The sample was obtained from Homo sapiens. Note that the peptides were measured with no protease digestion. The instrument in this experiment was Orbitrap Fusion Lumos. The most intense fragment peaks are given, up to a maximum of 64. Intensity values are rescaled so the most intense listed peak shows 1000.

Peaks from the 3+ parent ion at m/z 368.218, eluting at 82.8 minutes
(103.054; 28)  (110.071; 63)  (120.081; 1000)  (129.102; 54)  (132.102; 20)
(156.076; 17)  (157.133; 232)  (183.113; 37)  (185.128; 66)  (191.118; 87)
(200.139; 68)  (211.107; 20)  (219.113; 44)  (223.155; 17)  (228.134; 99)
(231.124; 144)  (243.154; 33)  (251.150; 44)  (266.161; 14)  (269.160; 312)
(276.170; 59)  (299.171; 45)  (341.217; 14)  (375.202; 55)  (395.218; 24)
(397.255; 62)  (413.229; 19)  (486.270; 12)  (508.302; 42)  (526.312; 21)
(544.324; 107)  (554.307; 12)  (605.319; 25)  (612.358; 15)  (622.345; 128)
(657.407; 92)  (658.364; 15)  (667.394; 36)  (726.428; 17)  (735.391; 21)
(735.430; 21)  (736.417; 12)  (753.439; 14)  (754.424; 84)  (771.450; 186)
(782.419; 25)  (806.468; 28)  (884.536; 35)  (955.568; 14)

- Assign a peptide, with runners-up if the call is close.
  1. FALNLFKHL 99%

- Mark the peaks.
  110.071 Imm-H, 120.081 Imm-F, 132.102 y1, 157.133 internal-AL-CO, 185.128 internal-AL, 191.118 a2, 200.139 internal-LN-CO, 219.113 b2, 228.134 internal-LN, 251.150 y2-H2O, 266.161 internal-KH, 269.160 y2, 276.170 internal-FK, 299.171 internal-ALN, 341.217 internal-LNL, 375.202 internal-NLF, 397.255 y3, 413.229 internal-FKH, 526.312 y4-H2O, 544.324 y4, 657.407 y5, 754.424 y6-NH3, 771.450 y6, 884.536 y7, 955.568 y8

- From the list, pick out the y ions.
  y1, y2, y3, y4, y5, y6, y7 and y8.